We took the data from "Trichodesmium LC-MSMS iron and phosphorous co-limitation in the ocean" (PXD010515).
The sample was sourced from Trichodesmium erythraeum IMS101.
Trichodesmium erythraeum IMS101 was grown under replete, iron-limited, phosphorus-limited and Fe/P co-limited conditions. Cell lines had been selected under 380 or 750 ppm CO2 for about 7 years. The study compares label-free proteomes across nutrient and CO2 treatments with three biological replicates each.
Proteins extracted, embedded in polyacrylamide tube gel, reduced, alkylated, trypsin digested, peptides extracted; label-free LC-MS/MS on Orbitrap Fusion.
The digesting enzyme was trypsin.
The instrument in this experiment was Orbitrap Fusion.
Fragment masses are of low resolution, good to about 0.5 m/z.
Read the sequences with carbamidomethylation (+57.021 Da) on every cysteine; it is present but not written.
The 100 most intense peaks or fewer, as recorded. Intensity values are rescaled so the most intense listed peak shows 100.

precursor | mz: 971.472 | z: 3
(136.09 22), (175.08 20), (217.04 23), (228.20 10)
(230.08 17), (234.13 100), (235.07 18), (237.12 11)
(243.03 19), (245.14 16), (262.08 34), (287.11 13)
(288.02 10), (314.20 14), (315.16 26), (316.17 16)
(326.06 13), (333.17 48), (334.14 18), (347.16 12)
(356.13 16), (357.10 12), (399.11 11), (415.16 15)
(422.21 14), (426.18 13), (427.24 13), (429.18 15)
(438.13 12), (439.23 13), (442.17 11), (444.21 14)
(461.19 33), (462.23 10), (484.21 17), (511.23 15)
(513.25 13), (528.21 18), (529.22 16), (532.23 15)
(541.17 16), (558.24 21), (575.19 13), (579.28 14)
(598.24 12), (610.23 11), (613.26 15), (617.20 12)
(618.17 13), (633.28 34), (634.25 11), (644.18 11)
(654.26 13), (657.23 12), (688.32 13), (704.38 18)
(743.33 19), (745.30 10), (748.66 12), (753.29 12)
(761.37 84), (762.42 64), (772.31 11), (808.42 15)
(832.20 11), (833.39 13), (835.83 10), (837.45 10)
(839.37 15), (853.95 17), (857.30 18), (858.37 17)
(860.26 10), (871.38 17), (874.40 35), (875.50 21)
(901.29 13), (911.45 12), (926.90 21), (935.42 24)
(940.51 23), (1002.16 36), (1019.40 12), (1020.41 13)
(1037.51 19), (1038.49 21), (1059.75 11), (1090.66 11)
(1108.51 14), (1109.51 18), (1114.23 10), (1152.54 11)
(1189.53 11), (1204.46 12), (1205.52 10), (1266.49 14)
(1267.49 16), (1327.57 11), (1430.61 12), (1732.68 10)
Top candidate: NFANQLWAVHSNTYNDYLGATANISK 0.99
Calculated mass: 2911.3889 Da
Matched intensity: 35%
Cleavages seen: 15 of 25
From protein: Taurine dioxygenase (Tery_3110, Q10ZT1)
Location: 160-185
Taxon: Trichodesmium erythraeum
Measured neutral mass: 2911.394 Da
Order taken from the database: N1-F2, N4-Q5, W7-V9, H10-Y14, Y17-L18, S25-K26
Peak labels: 136.09 immonium Y | 217.04 y2-NH3 | 234.13 y2 | 262.08 b2 | 333.17 b3 | 347.16 y3 | 429.18 b4-H2O | 444.21 y4-NH3 | 461.19 y4 | 462.23 y4 13C | 532.23 y5 | 575.19 b5 | 633.28 y6 | 634.25 y6 13C | 688.32 b6 | 704.38 y7 | 743.33 y8-H2O | 761.37 y8 | 874.40 b7 or y9 | 935.42 y17++ | 1037.51 y10 | 1152.54 y11 | 1266.49 y12